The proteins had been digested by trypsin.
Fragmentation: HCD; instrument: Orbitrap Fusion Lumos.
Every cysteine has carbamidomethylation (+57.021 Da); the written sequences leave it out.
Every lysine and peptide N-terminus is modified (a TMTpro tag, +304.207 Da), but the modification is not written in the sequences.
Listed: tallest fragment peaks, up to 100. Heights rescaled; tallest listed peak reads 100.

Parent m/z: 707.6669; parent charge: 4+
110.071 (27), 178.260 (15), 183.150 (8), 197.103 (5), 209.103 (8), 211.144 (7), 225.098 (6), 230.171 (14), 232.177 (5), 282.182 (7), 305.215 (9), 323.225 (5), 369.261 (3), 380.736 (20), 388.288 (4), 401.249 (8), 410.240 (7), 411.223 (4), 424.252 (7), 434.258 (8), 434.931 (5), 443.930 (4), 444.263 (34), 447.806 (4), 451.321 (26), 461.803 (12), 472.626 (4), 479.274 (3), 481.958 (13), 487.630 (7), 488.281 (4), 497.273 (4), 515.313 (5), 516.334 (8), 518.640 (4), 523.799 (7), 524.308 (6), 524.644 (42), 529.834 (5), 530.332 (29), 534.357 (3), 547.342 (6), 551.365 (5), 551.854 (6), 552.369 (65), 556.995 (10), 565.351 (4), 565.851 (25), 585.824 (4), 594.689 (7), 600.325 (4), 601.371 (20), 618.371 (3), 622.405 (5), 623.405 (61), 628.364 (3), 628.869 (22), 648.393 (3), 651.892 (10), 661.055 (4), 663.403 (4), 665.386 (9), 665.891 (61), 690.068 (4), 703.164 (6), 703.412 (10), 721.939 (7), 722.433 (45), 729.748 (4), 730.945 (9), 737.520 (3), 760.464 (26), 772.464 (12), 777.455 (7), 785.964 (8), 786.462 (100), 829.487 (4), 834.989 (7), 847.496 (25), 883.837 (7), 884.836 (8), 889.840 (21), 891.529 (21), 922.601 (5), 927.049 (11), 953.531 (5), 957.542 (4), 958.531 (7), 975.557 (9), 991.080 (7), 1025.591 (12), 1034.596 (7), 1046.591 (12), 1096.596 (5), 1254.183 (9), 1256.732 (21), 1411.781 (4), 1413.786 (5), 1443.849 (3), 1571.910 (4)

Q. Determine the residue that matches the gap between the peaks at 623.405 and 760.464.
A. The gap is 137.059, which matches histidine (H), residue mass 137.059.

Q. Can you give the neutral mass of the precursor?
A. 2826.638 Da = 4 × (m/z − 1.00728).

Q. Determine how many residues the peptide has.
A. A total of 18 residues.

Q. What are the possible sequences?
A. KGQHAAEIQPLAQSHATK (prob. 0.99)

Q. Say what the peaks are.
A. 451.321 = y1, 552.369 = y2, 623.405 = y3, 760.464 = y4, 380.736 = y4++, 847.496 = y5, 424.252 = y5++, 975.557 = y6, 488.281 = y6++, 1046.591 = y7, 523.799 = y7++, 1256.732 = y9, 628.869 = y9++, 953.531 = y15++, 737.520 = b1, 369.261 = b1++, 922.601 = b3, 461.803 = b3++, 530.332 = b4++, 565.851 = b5++, 601.371 = b6++, 401.249 = b6+++, 665.891 = b7++, 444.263 = b7+++, 1443.849 = b8, 722.433 = b8++, 481.958 = b8+++, 1571.910 = b9, 786.462 = b9++, 524.644 = b9+++, 834.989 = b10++, 556.995 = b10+++, 891.529 = b11++, 594.689 = b11+++, 927.049 = b12++, 618.371 = b12+++, 991.080 = b13++, 661.055 = b13+++, 1034.596 = b14++, 690.068 = b14+++, 534.357 = y2-H2O, 829.487 = y5-H2O, 957.542 = y6-H2O, 958.531 = y6-NH3, 479.274 = y6-H2O++, 777.455 = b9-H2O++, 1025.591 = b14-H2O++, 703.164 = precursor-H2O++++, 703.412 = precursor-NH3++++, 183.150 = int. PL-CO, 197.103 = int. SH-CO, 209.103 = int. HA, 211.144 = int. PL, 225.098 = int. SH, 282.182 = int. PLA, 410.240 = int. QPLA, 497.273 = int. PLAQS, 110.071 = immonium H, 305.215 = cleaved tag

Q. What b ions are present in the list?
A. b1, b3, b4, b5, b6, b7, b8, b9, b10, b11, b12, b13 and b14.